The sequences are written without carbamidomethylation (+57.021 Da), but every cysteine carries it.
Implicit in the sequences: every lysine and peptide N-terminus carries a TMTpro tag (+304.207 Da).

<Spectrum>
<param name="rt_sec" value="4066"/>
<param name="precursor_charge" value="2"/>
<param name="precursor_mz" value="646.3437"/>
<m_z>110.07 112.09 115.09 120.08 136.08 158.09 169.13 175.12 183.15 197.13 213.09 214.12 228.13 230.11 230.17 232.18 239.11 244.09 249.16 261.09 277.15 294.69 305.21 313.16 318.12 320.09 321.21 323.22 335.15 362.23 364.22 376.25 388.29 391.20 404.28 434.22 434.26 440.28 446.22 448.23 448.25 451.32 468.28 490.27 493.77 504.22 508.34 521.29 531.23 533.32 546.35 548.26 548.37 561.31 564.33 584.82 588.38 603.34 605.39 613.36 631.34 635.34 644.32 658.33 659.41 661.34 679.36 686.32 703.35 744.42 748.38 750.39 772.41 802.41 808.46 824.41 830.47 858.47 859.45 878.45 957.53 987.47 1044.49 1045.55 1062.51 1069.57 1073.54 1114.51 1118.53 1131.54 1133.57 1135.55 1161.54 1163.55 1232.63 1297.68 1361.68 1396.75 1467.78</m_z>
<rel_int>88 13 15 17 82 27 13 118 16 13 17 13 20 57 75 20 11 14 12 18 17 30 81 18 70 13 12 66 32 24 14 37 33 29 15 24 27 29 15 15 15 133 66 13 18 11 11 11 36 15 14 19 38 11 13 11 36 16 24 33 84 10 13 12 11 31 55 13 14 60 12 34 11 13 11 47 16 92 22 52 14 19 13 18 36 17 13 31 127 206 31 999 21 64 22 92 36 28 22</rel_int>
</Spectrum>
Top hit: YYLNVCR
Probability: 99%
Not ruled out: none in contention
PTMs: only the fixed ones; Molecular formula: C52[13C]7H91N13[15N]2O15S; Matched intensity: 24%; Backbone bonds with an ion: 6 of 6; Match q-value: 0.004; Source protein: Cation-independent mannose-6-phosphate receptor (Igf2r, Q07113); Protein positions: 802-808; Protein's organism: Mus musculus; Order taken from the database: none
Matched peaks:
175.12 → y1
858.47 → b4
631.34 → b2
136.08 → imm. Y
305.21 → whole tag
318.12 → y2-17
468.28 → b1
744.42 → b3
824.41 → y6
531.23 → y4-17
335.15 → y2
661.34 → y5
391.20 → internal-YLN
440.28 → a1
158.09 → y1-17
434.22 → y3
548.26 → y4
603.34 → a2
830.47 → a4
957.53 → b5
490.27 → internal-YLNV
112.09 → imm. R-17
644.32 → y5-17

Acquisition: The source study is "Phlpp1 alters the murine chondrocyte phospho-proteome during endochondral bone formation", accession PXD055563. The biological source of the sample is Mus musculus. Protein digestion was performed with trypsin. Data acquired on Orbitrap Fusion Lumos.